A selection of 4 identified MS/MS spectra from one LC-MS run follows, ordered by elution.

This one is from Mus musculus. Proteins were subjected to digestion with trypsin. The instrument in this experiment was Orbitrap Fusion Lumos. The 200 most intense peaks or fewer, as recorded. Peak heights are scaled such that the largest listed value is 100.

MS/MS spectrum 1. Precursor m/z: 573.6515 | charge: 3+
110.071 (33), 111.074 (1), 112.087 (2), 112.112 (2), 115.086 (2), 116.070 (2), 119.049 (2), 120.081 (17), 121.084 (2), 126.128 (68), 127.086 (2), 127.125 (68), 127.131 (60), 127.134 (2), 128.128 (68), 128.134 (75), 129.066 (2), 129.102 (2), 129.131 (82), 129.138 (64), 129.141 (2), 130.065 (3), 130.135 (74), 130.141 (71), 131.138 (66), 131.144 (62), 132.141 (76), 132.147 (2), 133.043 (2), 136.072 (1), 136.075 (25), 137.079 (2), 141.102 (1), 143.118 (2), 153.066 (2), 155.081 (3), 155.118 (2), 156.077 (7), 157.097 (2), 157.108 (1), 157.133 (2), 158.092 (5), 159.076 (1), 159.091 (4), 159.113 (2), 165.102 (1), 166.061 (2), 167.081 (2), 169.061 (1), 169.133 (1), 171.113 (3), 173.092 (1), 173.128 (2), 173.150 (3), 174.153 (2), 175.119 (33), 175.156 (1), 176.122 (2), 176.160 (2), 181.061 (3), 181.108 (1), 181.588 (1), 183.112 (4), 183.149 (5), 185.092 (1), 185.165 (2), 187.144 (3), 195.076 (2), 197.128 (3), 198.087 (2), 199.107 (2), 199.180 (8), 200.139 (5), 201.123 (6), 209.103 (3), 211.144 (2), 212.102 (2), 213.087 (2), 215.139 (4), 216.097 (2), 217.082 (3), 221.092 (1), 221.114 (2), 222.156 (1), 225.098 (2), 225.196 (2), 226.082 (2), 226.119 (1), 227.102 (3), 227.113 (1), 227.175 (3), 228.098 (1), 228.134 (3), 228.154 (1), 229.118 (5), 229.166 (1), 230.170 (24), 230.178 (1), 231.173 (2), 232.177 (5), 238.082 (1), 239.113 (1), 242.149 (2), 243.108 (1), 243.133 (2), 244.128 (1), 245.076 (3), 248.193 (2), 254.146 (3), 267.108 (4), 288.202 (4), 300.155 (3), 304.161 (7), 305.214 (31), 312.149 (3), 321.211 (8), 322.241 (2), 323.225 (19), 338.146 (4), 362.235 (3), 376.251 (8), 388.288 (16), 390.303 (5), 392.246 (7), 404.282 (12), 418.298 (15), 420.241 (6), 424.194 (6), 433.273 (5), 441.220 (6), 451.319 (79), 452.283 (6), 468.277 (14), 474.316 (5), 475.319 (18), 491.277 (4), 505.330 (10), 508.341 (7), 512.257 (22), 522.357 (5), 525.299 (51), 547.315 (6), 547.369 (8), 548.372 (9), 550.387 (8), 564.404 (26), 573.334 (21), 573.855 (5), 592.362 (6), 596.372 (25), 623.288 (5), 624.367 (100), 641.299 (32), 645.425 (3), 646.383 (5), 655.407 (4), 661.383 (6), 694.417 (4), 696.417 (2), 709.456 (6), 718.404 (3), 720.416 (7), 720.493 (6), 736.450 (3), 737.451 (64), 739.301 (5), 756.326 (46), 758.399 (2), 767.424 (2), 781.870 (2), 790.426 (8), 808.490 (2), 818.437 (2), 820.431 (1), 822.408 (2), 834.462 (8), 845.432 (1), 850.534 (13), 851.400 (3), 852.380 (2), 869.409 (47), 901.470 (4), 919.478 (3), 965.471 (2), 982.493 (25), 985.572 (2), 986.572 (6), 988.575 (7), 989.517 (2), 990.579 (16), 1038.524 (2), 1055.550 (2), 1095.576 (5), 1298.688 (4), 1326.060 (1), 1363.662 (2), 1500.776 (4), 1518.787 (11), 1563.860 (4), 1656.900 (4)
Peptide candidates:
- [TMTpro]-YGVIILDEAHER [very strong]
Peaks accounted for:
y1	175.119
y2	304.161
y3	441.220
y3++	221.114
y4	512.257
y5	641.299
y6	756.326
y7	869.409
y8	982.493
y9	1095.576
b1	468.277
b2	525.299
b3	624.367
b4	737.451
b5	850.534
y1-H2O	157.108
y1-NH3	158.092
y3-NH3	424.194
y5-H2O	623.288
y5-H2O++	312.149
y6-NH3	739.301
y7-H2O	851.400
y7-NH3	852.380
y8-NH3	965.471
a3	596.372
a4	709.456
internal-GV-CO	129.102
internal-GV	157.097
internal-AH-CO	181.108
internal-II-CO	199.180
internal-LD-CO	201.123
internal-AH	209.103
internal-DE-CO	217.082
internal-II	227.175
internal-LD	229.118
internal-HE-CO	239.113
internal-DE	245.076
internal-HE	267.108
internal-EAH	338.146
imm. H	110.071
imm. R-NH3	112.087
imm. Y	136.075
whole tag	305.214
reporter ion	126.128
reporter ion	127.125
reporter ion	127.131
reporter ion	127.134
reporter ion	128.128
reporter ion	128.134
reporter ion	129.131
reporter ion	129.138
reporter ion	129.141
reporter ion	130.135
reporter ion	130.141
reporter ion	131.138
reporter ion	131.144
reporter ion	132.141
reporter ion	132.147
imm. H isotope	111.074
imm. Y isotope	137.079
y1 isotope	176.122

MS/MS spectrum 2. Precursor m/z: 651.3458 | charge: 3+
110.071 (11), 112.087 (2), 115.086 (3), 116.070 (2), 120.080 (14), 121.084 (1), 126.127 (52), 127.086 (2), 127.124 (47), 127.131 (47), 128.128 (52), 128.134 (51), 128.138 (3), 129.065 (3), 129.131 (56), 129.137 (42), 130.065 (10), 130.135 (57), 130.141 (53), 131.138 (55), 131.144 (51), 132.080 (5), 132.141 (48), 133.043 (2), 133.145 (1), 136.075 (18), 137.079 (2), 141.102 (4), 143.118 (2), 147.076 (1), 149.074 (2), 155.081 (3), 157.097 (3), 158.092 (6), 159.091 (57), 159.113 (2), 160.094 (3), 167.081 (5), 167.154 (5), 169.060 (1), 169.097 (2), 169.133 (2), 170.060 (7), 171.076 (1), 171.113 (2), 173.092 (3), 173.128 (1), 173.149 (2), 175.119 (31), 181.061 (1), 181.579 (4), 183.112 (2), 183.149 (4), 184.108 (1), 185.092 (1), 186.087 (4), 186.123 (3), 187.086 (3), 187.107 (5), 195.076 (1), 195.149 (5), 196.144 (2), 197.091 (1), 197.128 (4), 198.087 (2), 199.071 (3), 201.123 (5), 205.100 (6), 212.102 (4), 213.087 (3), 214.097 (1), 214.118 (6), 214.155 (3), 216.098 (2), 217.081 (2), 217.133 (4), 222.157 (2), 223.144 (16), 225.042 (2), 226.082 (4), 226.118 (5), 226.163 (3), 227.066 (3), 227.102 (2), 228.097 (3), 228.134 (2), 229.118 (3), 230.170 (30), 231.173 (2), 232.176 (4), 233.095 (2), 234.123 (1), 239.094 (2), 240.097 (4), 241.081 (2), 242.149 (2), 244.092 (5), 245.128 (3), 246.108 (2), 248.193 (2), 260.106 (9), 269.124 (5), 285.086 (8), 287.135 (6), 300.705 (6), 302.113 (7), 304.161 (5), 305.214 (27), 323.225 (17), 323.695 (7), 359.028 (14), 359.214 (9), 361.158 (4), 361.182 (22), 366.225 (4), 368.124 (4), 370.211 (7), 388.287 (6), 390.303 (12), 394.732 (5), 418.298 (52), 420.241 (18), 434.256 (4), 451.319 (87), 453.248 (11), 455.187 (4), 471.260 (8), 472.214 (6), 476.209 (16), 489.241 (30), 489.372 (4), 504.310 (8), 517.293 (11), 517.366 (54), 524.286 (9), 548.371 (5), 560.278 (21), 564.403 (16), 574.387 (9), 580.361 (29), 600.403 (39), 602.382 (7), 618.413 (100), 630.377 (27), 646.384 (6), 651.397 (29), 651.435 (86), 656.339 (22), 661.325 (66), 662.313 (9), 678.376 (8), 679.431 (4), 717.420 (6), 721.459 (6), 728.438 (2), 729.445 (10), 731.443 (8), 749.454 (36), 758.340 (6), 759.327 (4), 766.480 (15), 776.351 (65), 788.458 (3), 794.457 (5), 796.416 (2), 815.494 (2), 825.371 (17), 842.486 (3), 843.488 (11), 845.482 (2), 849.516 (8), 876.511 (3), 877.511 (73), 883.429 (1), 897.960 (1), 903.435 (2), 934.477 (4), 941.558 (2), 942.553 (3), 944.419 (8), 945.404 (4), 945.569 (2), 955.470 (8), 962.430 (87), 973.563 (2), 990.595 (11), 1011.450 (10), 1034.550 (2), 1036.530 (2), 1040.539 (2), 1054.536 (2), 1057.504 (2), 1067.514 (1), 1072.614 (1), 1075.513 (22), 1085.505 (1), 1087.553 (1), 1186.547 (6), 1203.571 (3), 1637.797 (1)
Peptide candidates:
- [TMTpro]-LVTMQIWDTAGQER [very strong]
Peaks accounted for:
y1	175.119
y2	304.161
y4	489.241
y5	560.278
y6	661.325
y7	776.351
y8	962.430
y9	1075.513
y10	1203.571
b1	418.298
b2	517.366
b3	618.413
b4	749.454
b5	877.511
b6	990.595
y1-NH3	158.092
y2-NH3	287.135
y4-NH3	472.214
y7-H2O	758.340
y7-NH3	759.327
y8-H2O	944.419
y8-NH3	945.404
y9-H2O	1057.504
y10-NH3	1186.547
b3-H2O	600.403
b4-H2O	731.443
b6-NH3	973.563
a1	390.303
a2	489.372
a4	721.459
a5	849.516
internal-AG	129.065
internal-TA-H2O	155.081
internal-TA	173.092
internal-VT-CO	173.128
internal-VT-H2O	183.112
internal-GQ	186.087
internal-DT-H2O	199.071
internal-VT	201.123
internal-TM-CO	205.100
internal-QI-CO	214.155
internal-DT	217.081
internal-TM	233.095
internal-QI	242.149
internal-MQ	260.106
internal-WD	302.113
imm. R-NH3	112.087
imm. W	159.091
whole tag	305.214
reporter ion	126.127
reporter ion	127.124
reporter ion	127.131
reporter ion	128.128
reporter ion	128.134
reporter ion	128.138
reporter ion	129.131
reporter ion	129.137
reporter ion	130.135
reporter ion	130.141
reporter ion	131.138
reporter ion	131.144
reporter ion	132.141
reporter ion	133.145
imm. W isotope	160.094

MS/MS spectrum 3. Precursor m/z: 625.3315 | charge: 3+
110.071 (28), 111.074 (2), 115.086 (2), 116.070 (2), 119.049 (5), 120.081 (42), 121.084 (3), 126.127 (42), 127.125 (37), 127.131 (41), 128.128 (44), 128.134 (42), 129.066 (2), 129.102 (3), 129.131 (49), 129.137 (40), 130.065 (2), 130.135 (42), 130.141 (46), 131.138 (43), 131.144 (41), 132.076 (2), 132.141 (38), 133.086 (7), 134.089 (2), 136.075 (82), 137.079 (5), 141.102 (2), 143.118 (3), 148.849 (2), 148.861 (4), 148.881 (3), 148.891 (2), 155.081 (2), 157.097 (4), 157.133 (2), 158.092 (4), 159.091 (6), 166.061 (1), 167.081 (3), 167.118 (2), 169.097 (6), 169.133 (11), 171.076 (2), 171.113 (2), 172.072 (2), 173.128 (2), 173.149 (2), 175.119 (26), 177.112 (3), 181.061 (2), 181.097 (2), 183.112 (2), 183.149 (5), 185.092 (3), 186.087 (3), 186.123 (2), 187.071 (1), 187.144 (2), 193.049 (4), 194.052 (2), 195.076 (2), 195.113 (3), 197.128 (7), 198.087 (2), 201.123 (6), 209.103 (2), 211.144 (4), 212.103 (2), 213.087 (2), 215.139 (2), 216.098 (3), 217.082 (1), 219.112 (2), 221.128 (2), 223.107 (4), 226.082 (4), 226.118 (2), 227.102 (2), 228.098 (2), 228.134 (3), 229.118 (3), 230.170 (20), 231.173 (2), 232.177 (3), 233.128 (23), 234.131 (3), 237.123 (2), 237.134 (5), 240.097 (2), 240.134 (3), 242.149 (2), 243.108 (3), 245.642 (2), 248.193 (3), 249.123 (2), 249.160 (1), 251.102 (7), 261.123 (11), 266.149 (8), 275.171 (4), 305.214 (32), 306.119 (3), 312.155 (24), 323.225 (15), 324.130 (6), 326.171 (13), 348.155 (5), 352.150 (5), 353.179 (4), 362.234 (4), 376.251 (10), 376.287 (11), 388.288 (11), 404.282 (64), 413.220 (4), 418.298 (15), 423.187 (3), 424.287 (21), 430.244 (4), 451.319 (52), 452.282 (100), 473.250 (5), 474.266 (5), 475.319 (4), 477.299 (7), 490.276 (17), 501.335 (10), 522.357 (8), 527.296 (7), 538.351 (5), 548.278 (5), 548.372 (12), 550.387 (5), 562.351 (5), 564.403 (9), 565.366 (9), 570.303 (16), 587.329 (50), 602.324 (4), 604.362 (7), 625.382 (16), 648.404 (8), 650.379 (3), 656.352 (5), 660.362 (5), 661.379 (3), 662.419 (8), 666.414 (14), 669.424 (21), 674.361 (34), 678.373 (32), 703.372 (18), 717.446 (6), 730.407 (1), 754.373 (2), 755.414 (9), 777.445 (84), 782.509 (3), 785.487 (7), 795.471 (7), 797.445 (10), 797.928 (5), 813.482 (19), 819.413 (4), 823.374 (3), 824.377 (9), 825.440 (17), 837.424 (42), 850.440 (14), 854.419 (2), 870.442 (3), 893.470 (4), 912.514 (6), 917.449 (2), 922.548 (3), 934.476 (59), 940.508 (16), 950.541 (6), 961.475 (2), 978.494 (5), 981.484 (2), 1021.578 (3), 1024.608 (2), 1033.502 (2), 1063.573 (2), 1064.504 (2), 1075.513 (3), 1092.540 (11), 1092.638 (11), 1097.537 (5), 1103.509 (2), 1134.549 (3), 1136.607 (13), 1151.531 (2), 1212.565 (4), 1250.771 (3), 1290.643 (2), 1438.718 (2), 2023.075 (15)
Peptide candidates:
- [TMTpro]-FPIDYPYSPPAFR [very strong]
Peaks accounted for:
y1	175.119
y4	490.276
y4++	245.642
y5	587.329
y6	674.361
y7	837.424
y8	934.476
y9	1097.537
y10	1212.565
b1	452.282
b3	662.419
b4	777.445
b5	940.508
y1-NH3	158.092
y4-NH3	473.250
y5-NH3	570.303
y6-H2O	656.352
y7-H2O	819.413
y8-NH3	917.449
a1	424.287
a5	912.514
internal-PA-CO	141.102
internal-SP-CO	157.097
internal-SP-H2O	167.081
internal-PP-CO	167.118
internal-PA	169.097
internal-PI-CO	183.149
internal-SP	185.092
internal-PP	195.113
internal-ID-CO	201.123
internal-PI	211.144
internal-AF	219.112
internal-YS-CO	223.107
internal-ID	229.118
internal-YP-CO	233.128
internal-YS	251.102
internal-YP	261.123
internal-PPA	266.149
internal-PID	326.171
internal-PYS	348.155
internal-SPPA	353.179
internal-PPAF	413.220
imm. F	120.081
imm. Y	136.075
whole tag	305.214
reporter ion	126.127
reporter ion	127.125
reporter ion	127.131
reporter ion	128.128
reporter ion	128.134
reporter ion	129.131
reporter ion	129.137
reporter ion	130.135
reporter ion	130.141
reporter ion	131.138
reporter ion	131.144
reporter ion	132.141
imm. F isotope	121.084
imm. Y isotope	137.079
internal-YP-CO isotope	234.131

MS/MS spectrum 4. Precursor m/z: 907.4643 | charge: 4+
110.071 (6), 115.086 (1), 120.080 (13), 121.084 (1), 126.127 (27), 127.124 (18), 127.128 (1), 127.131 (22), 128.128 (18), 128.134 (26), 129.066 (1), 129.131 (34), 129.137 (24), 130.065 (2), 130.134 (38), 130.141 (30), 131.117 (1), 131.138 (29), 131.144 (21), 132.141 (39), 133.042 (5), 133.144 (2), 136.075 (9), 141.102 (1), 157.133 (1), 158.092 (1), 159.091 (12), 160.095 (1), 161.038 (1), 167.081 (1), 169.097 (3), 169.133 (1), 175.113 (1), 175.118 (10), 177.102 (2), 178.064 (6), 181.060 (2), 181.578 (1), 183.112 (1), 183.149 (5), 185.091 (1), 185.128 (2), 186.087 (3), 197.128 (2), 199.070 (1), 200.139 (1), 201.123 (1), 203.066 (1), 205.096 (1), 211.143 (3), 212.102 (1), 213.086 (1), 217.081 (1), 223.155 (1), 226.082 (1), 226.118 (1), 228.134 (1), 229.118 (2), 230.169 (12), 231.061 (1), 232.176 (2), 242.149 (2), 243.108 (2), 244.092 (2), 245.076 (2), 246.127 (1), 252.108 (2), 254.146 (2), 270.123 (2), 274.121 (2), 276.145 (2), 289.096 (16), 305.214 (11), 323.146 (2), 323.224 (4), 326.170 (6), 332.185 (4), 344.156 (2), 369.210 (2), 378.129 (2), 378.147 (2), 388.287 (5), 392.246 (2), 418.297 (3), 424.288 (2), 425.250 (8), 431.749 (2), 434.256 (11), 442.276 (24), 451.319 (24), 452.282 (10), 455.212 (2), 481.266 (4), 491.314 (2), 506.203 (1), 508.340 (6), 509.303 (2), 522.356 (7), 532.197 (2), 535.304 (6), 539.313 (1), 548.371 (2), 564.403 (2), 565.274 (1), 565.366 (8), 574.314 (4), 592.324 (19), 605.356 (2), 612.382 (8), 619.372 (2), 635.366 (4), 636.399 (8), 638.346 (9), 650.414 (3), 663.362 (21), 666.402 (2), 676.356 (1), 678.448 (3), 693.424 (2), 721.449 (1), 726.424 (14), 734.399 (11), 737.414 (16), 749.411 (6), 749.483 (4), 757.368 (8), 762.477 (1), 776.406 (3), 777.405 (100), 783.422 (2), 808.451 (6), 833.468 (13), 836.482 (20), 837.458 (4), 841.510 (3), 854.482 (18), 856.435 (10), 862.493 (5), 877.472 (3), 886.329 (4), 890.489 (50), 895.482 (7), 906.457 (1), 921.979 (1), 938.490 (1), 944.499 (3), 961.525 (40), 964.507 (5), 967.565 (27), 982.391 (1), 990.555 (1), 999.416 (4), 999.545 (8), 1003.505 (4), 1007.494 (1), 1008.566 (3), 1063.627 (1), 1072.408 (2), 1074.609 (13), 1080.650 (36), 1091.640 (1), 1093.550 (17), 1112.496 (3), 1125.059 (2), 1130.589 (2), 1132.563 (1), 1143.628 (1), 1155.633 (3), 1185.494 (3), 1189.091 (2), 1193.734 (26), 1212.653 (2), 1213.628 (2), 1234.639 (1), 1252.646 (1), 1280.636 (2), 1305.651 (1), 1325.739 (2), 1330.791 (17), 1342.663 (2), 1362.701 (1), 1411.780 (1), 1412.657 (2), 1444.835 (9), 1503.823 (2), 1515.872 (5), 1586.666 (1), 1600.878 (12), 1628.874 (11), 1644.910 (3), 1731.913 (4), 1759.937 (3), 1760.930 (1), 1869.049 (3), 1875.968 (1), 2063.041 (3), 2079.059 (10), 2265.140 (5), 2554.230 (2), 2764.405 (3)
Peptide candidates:
- [TMTpro]-ETGANLAIC[Carbamidomethyl]QWGFDDEANHLLLQNGLPAVR [very strong]
Peaks accounted for:
y1	175.118
y4	442.276
y6	612.382
y7	726.424
y8	854.482
y9	967.565
y10	1080.650
y11	1193.734
y12	1330.791
y13	1444.835
y14	1515.872
y15	1644.910
y16	1759.937
y19	2079.059
y20	2265.140
b1	434.256
b2	535.304
b3	592.324
b4	663.362
b5	777.405
b6	890.489
b7	961.525
b8	1074.609
b9	1234.639
b10	1362.701
y1-NH3	158.092
y4-NH3	425.250
y8-NH3	837.458
y10-NH3	1063.627
b3-H2O	574.314
b7-NH3	944.499
a4	635.366
a5	749.411
a6	862.493
internal-GA	129.066
internal-PA-CO	141.102
internal-LA-CO	157.133
internal-PA	169.097
internal-GF-CO	177.102
internal-LP-CO	183.149
internal-LA	185.128
internal-AN	186.087
internal-NL-CO	200.139
internal-DD-CO	203.066
internal-GF	205.096
internal-LP	211.143
internal-DE-CO	217.081
internal-NL	228.134
internal-DD	231.061
internal-LQ	242.149
internal-QN	243.108
internal-DE	245.076
internal-IC[Carbamidomethyl]-CO	246.127
internal-NH	252.108
internal-IC[Carbamidomethyl]	274.121
internal-C[Carbamidomethyl]Q	289.096
internal-ANH	323.146
internal-TGAN	344.156
internal-FDD	378.129
internal-WGFD	506.203
internal-C[Carbamidomethyl]QWG	532.197
imm. H	110.071
imm. F	120.080
imm. C(cam)	133.042
imm. W	159.091
whole tag	305.214
reporter ion	126.127
reporter ion	127.124
reporter ion	127.128
reporter ion	127.131
reporter ion	128.128
reporter ion	128.134
reporter ion	129.131
reporter ion	129.137
reporter ion	130.134
reporter ion	130.141
reporter ion	131.138
reporter ion	131.144
reporter ion	132.141
reporter ion	133.144
imm. F isotope	121.084
imm. W isotope	160.095
y16 isotope	1760.930